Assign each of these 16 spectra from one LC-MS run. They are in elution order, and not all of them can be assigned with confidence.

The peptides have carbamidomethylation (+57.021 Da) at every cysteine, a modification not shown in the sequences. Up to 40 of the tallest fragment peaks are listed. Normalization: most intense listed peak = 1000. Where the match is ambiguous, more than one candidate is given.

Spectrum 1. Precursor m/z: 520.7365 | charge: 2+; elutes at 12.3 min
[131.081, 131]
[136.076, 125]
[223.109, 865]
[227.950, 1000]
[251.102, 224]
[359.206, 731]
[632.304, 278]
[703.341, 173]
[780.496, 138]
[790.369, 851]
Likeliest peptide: SYSASADPSR (90%)
Modifications: none; Order not fixed by the main ion series: S1-Y2, S5-D7, P8-R10
Fragment annotation:
- 136.076: imm Y
- 223.109: a2
- 251.102: b2
- 359.206: y3
- 632.304: y6
- 703.341: y7
- 790.369: y8

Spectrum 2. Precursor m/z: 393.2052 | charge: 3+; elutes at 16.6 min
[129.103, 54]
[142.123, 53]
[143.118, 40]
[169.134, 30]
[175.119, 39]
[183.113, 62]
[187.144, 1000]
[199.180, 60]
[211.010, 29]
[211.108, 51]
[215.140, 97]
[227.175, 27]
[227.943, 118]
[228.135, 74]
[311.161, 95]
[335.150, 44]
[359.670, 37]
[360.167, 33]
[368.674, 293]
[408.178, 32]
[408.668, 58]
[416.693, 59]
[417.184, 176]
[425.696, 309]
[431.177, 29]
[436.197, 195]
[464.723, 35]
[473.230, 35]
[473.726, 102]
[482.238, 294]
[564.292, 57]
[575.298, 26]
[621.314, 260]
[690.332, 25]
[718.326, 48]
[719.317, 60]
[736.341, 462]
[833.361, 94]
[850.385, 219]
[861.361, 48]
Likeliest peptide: TILNN[Deamidated]GKTCR (99%)
Modifications: deamidation on N5; Order not fixed by the main ion series: T1-I2
Fragment annotation:
- 175.119: y1
- 187.144: a2
- 199.180: IL-CO internal
- 215.140: b2
- 227.175: IL internal
- 228.135: LN internal
- 311.161: y5^2
- 335.150: y2
- 359.670: y6-H2O^2
- 368.674: y6^2
- 416.693: y7-H2O^2
- 417.184: y7-NH3^2
- 425.696: y7^2
- 436.197: y3
- 473.230: y8-H2O^2
- 473.726: y8-NH3^2
- 482.238: y8^2
- 564.292: y4
- 621.314: y5
- 718.326: y6-H2O
- 719.317: y6-NH3
- 736.341: y6
- 833.361: y7-NH3
- 850.385: y7

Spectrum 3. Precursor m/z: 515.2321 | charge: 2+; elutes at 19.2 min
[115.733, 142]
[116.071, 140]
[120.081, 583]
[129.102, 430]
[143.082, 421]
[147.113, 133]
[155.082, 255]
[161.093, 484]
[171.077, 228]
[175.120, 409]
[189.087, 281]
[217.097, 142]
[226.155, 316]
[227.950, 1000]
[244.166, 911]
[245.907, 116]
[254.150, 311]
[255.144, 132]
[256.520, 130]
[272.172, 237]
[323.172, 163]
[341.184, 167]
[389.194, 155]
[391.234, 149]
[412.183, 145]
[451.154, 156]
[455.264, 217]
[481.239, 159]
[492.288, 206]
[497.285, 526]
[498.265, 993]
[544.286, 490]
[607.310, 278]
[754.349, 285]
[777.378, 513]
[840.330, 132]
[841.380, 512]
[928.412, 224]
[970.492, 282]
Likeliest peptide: TSSM[Oxidation]DTFPK (99%)
Modifications: oxidation on M4; Order not fixed by the main ion series: none
Fragment annotation:
- 120.081: imm F
- 129.102: y1-H2O
- 147.113: y1
- 161.093: a2
- 171.077: b2-H2O
- 189.087: b2
- 226.155: y2-H2O
- 244.166: y2
- 391.234: y3
- 412.183: y7-H2O^2
- 451.154: SM[Oxidation]DT internal
- 492.288: y4
- 607.310: y5
- 754.349: y6
- 777.378: y7-CH4SO
- 841.380: y7
- 928.412: y8

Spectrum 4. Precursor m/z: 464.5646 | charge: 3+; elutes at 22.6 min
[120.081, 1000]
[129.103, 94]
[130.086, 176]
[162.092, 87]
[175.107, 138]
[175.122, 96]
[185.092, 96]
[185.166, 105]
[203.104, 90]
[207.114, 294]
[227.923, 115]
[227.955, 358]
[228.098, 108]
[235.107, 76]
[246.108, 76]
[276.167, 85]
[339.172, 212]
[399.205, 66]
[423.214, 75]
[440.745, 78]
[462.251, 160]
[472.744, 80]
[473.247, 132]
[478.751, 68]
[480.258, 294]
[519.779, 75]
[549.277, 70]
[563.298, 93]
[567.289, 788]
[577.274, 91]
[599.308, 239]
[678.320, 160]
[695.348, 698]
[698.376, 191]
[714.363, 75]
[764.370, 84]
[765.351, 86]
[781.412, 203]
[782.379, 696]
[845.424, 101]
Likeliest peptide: TTSSAVM[Oxidation]VHCLR[Methyl] (35%); alternatively other (65%)
Fragment annotation:
- 175.107: a2
- 185.092: b2-H2O
- 203.104: b2
- 423.214: y6^2
- 440.745: y7-CH4SO^2
- 462.251: y3
- 472.744: y7^2
- 599.308: y4
- 698.376: y5
- 781.412: y6-CH4SO
- 845.424: y6

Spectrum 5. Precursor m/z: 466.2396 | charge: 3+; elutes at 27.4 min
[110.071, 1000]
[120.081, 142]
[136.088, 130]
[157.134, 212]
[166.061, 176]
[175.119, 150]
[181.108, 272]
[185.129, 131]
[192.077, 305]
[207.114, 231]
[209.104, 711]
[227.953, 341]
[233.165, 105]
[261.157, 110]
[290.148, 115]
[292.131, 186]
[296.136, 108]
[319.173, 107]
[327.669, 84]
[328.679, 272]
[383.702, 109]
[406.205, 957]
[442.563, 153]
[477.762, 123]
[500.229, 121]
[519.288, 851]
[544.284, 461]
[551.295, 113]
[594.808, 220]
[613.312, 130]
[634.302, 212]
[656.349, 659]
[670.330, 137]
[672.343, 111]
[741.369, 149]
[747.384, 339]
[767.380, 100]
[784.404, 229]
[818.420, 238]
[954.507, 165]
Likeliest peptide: AHSFGLQHLSSGR (99%)
Modifications: none; Order not fixed by the main ion series: S11-G12
Fragment annotation:
- 110.071: imm H
- 120.081: imm F
- 175.119: y1
- 181.108: a2
- 209.104: b2
- 292.131: SFG internal
- 296.136: b3
- 319.173: y3
- 328.679: y6^2
- 383.702: y7-H2O^2
- 406.205: y4
- 442.563: y12^3
- 477.762: y9^2
- 500.229: b5
- 519.288: y5
- 551.295: y10^2
- 594.808: y11^2
- 613.312: b6
- 656.349: y6
- 741.369: b7
- 767.380: y7-NH3
- 784.404: y7
- 954.507: y9

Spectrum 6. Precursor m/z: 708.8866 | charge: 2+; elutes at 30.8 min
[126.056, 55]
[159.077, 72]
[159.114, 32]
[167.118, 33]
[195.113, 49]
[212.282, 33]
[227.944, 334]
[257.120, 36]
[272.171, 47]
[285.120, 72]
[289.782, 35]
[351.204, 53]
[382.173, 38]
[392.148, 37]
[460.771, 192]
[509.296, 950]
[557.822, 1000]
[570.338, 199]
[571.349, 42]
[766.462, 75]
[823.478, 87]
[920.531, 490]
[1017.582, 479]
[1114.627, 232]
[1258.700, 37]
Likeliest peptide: SAGSPPPGPVPAGGLR (90%)
Modifications: none; Order not fixed by the main ion series: S1-A2, G3-S4, P9-V10, P11-R16
Fragment annotation:
- 159.077: b2
- 167.118: PP-CO internal
- 195.113: PP internal
- 285.120: b4-H2O
- 351.204: PGPV internal
- 382.173: b5-H2O
- 460.771: y10^2
- 509.296: y11^2
- 557.822: y12^2
- 570.338: y6
- 766.462: y8
- 823.478: y9
- 920.531: y10
- 1017.582: y11
- 1114.627: y12
- 1258.700: y14

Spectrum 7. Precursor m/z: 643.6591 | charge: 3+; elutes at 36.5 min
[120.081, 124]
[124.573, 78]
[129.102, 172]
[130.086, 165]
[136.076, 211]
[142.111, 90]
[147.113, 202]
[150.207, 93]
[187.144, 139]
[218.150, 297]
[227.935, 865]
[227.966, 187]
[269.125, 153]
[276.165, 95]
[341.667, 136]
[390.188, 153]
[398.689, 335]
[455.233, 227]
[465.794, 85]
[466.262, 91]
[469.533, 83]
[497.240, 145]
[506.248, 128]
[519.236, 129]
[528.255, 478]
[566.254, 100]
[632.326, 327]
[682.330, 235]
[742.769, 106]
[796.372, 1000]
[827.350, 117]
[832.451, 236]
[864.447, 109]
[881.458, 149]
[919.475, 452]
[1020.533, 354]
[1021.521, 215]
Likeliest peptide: AERGNPGNITSSLLENEK (99%)
Modifications: none; Order not fixed by the main ion series: A1-N5, P6-G7, S12-L13, E15-E17
Fragment annotation:
- 129.102: y1-H2O
- 130.086: y1-NH3
- 147.113: y1
- 269.125: GNP internal
- 341.667: b7^2
- 398.689: b8^2
- 455.233: b9^2
- 497.240: b10-NH3^2
- 519.236: y4
- 528.255: b5
- 632.326: y5
- 682.330: b7
- 796.372: b8
- 832.451: y7
- 919.475: y8
- 1020.533: y9

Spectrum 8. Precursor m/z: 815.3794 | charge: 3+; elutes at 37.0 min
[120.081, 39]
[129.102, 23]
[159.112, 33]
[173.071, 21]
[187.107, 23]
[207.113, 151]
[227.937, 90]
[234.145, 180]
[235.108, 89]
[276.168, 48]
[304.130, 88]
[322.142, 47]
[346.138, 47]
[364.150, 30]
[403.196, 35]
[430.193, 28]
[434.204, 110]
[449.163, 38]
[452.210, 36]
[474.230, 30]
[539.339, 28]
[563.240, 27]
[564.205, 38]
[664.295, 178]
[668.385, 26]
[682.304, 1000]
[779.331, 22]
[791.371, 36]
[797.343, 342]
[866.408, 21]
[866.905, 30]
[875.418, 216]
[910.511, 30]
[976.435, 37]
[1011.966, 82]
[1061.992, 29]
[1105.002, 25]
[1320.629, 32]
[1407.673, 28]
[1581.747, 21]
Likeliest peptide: SFSVASDPASSSSCYLEEHVRK picked at isotope +1 (99%)
Modifications: only the fixed ones; Order not fixed by the main ion series: S1-F2, S6-D7, S13-Y15, L16-E17, H19-K22
Fragment annotation:
- 120.081: imm F
- 129.102: y1-H2O
- 207.113: a2
- 235.108: b2
- 304.130: b3-H2O
- 322.142: b3
- 403.196: b4-H2O
- 430.193: PASSS internal
- 474.230: b5-H2O
- 539.339: y4
- 668.385: y5
- 791.371: b8
- 866.408: y15-H2O^2
- 866.905: y15-NH3^2
- 875.418: y15^2
- 910.511: y7
- 976.435: y17^2
- 1011.966: y18^2
- 1105.002: y20^2
- 1320.629: y10
- 1407.673: y11
- 1581.747: y13

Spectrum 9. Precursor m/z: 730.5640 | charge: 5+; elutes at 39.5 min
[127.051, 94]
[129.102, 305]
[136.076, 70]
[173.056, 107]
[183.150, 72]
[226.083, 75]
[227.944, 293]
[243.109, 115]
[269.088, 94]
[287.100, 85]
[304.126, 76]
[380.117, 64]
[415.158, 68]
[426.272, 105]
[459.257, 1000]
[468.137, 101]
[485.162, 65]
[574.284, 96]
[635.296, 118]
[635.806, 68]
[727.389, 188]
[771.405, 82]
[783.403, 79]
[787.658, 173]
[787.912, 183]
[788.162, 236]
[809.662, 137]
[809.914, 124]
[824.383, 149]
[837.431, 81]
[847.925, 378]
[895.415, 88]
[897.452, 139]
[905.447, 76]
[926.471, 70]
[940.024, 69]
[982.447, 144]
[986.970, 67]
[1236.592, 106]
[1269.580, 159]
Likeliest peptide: GDNQSPIELHTKDIKYDPSLKPW[Trp->Kynurenin]SASYDPGSAK (40%); alternatively other (60%)
Fragment annotation:
- 129.102: y1-H2O
- 136.076: imm Y
- 173.056: b2
- 243.109: NQ internal
- 269.088: b3-H2O
- 287.100: b3
- 415.158: b4
- 426.272: PSLK internal
- 459.257: y5
- 485.162: b5-NH3
- 574.284: y6
- 635.296: y12^2
- 824.383: y8
- 847.925: y16^2
- 895.415: y9
- 905.447: y17^2
- 982.447: y10
- 986.970: y18^2
- 1269.580: y12

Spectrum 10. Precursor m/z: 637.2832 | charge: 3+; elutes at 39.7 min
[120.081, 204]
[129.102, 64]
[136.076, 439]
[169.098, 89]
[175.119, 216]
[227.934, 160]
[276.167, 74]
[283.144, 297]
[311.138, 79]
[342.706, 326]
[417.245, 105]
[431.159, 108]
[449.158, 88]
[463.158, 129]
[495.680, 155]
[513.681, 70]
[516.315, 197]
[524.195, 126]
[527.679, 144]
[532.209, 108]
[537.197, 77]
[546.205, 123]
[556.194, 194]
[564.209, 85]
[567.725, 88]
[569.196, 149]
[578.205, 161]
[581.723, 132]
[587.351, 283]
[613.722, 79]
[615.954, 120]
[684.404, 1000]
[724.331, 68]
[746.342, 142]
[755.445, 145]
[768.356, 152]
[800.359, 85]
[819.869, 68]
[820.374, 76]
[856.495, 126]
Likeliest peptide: YFAGTM[Oxidation]AEETAPAVLER with a calcium ion in place of two protons (+37.947 Da) (unlocalised) (90%)
Fragment annotation:
- 120.081: imm F
- 136.076: imm Y
- 169.098: AP internal
- 175.119: y1
- 283.144: a2
- 311.138: b2
- 342.706: y6^2
- 417.245: y3
- 516.315: y4
- 587.351: y5
- 615.954: parent-CH4SO^3
- 684.404: y6
- 755.445: y7
- 768.356: y15-CH4SO^2
- 800.359: y15^2
- 856.495: y8

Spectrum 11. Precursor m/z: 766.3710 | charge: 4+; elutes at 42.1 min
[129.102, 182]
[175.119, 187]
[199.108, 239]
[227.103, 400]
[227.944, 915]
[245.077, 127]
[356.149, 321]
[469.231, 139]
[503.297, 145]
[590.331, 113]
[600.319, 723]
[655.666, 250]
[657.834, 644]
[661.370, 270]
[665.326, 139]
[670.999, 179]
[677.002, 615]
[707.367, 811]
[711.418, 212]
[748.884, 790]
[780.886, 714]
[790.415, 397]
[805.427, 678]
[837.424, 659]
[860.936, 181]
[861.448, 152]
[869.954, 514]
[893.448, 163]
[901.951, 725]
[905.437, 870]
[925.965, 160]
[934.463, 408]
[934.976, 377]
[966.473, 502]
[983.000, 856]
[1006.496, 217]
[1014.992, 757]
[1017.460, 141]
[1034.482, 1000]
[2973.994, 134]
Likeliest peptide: KLNFSAEDEPEELM[Oxidation]VDNW[Dioxidation]RPTQPLR (85%); alternatively other (15%)
Modifications: oxidation on M14 and dioxidation on W18; Order not fixed by the main ion series: K1-F4, N17-R19, P20-L24
Fragment annotation:
- 175.119: y1
- 199.108: PT internal
- 227.103: EP internal
- 245.077: ED internal
- 356.149: EPE internal
- 469.231: PEEL internal
- 503.297: b4
- 590.331: b5
- 600.319: y9^2
- 657.834: y10^2
- 661.370: b6
- 677.002: y16^3
- 707.367: y11^2
- 711.418: y6
- 748.884: y12-CH4SO^2
- 780.886: y12^2
- 790.415: b7
- 805.427: y13-CH4SO^2
- 837.424: y13^2
- 869.954: y14-CH4SO^2
- 901.951: y14^2
- 905.437: b8
- 966.473: y15^2
- 983.000: y16-CH4SO^2
- 1014.992: y16^2
- 1017.460: b9-NH3
- 1034.482: b9

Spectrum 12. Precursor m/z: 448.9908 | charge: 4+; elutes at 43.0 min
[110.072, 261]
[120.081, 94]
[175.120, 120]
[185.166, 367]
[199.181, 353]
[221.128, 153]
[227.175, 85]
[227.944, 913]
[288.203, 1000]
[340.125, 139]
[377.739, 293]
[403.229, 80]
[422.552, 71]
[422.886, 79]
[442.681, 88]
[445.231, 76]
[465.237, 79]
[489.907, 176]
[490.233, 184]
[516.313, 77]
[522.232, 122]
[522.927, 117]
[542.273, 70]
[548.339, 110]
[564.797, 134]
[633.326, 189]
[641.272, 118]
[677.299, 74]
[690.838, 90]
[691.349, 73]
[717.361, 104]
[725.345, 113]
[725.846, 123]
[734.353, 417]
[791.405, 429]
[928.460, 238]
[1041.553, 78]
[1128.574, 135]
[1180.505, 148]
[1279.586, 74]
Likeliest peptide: LLVSDHSLHGW[Dioxidation]LDLR (90%)
Modifications: dioxidation on W11; Order not fixed by the main ion series: G10-W11
Fragment annotation:
- 110.072: imm H
- 175.120: y1
- 199.181: a2
- 227.175: b2
- 288.203: y2
- 340.125: SDH internal
- 403.229: y3
- 422.552: y10^3
- 422.886: y10^3 M+1
- 489.907: y12^3
- 516.313: y4
- 522.927: y13^3
- 564.797: y9^2
- 633.326: y10^2
- 690.838: y11^2
- 717.361: y5-NH3
- 725.345: y12-H2O^2
- 725.846: y12-NH3^2
- 734.353: y12^2
- 791.405: y6
- 928.460: y7
- 1041.553: y8
- 1128.574: y9

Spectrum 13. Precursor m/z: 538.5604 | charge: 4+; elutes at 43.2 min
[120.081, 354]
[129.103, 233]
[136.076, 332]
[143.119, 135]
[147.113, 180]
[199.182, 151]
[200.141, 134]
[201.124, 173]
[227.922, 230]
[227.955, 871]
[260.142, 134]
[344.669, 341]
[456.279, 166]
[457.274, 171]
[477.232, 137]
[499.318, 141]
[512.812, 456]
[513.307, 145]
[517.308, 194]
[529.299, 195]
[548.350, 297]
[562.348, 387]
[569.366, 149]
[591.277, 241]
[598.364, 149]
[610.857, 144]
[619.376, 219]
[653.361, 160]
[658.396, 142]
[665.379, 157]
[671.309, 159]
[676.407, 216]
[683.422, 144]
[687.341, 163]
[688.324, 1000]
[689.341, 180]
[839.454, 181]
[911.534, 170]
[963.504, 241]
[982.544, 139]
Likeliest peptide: LIRDGKIDLVINLPNN[Deamidated]NTK (50%); alternatively LIRDGKIDLVINLPNNN[Deamidated]TK (30%); alternatively LIRDGKIDLVINLPN[Deamidated]NNTK (5%)
Fragment annotation (top candidate):
- 129.103: y1-H2O
- 147.113: y1
- 199.182: a2
- 344.669: y6^2
- 477.232: y4
- 512.812: b9^2
- 562.348: b10^2
- 591.277: y5
- 671.309: y6-NH3
- 683.422: b6
- 688.324: y6
- 911.534: b8

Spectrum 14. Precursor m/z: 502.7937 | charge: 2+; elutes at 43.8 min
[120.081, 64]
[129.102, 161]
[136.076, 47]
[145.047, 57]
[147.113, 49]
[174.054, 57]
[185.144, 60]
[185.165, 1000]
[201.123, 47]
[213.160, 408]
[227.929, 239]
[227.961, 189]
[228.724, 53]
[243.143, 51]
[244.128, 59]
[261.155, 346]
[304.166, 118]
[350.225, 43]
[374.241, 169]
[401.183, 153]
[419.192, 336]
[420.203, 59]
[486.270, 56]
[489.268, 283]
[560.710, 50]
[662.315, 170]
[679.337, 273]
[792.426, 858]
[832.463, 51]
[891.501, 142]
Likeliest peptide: LVLW[Trp->Kynurenin]DINK (90%)
Modifications: oxidation to kynurenine on W4; Order not fixed by the main ion series: none
Fragment annotation:
- 129.102: y1-H2O
- 147.113: y1
- 185.165: a2
- 213.160: b2
- 243.143: y2-H2O
- 244.128: y2-NH3
- 261.155: y2
- 304.166: LW[Trp->Kynurenin] internal
- 374.241: y3
- 419.192: LW[Trp->Kynurenin]D internal
- 489.268: y4
- 662.315: y5-NH3
- 679.337: y5
- 792.426: y6
- 891.501: y7

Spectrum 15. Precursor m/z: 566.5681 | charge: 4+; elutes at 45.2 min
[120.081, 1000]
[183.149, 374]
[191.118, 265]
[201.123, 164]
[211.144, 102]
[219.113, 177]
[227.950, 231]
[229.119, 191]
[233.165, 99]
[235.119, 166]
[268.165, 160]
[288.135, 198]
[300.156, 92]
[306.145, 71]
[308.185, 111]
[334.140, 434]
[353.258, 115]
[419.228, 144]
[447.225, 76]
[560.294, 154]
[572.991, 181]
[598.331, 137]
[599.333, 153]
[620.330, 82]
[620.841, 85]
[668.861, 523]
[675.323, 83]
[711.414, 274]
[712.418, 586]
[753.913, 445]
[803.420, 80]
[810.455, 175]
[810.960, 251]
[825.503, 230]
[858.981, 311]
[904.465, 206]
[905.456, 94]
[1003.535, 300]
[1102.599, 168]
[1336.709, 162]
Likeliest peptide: FADLVPIGLPHVVTKDTHFR picked at isotope +1 (99%)
Modifications: none; Order not fixed by the main ion series: F1-A2, G8-L9, T17-R20
Fragment annotation:
- 120.081: imm F
- 183.149: PI-CO internal
- 191.118: a2
- 201.123: VT internal
- 211.144: PI internal
- 219.113: b2
- 229.119: DL internal
- 235.119: PH internal
- 268.165: PIG internal
- 300.156: ADL internal
- 306.145: a3
- 334.140: b3
- 419.228: a4
- 447.225: b4
- 560.294: y4
- 572.991: y15^3
- 620.330: y10^2
- 668.861: y11^2
- 675.323: y5
- 753.913: y13^2
- 803.420: y6
- 810.455: y14^2
- 810.960: y14^2 M+1
- 858.981: y15^2
- 904.465: y7
- 1003.535: y8
- 1102.599: y9
- 1336.709: y11

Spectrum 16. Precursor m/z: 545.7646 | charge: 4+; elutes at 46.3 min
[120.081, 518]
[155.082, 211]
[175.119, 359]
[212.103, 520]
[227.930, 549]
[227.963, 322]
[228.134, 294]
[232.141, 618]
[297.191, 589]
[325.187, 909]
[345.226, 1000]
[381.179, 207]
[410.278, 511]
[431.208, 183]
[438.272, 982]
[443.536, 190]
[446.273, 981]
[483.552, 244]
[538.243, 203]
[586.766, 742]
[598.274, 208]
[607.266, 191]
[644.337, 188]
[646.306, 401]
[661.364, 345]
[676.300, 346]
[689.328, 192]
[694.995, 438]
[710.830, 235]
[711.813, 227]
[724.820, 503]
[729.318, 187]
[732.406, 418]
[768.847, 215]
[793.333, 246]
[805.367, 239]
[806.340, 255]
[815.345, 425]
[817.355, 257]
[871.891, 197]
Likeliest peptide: PGGLLLGDEAPNFEANTTIGR and a calcium ion in place of two protons (+37.947 Da), position not fixed by the fragments (90%)
Fragment annotation:
- 120.081: imm F
- 155.082: b2
- 175.119: y1
- 212.103: b3
- 228.134: GGL internal
- 232.141: y2
- 297.191: a4
- 325.187: b4
- 345.226: y3
- 410.278: a5
- 438.272: b5
- 446.273: y4
- 644.337: y6-NH3
- 661.364: y6
- 732.406: y7
- 806.340: y15-H2O^2
- 815.345: y15^2
- 871.891: y16^2

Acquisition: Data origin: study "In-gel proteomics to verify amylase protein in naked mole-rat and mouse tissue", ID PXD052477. The study's record names Mus musculus and Heterocephalus glaber. The sample: extract: in-gel tryptic digest. Proteolysis: trypsin. The fragmentation method was HCD, and the measurements were made on Orbitrap Exploris 480.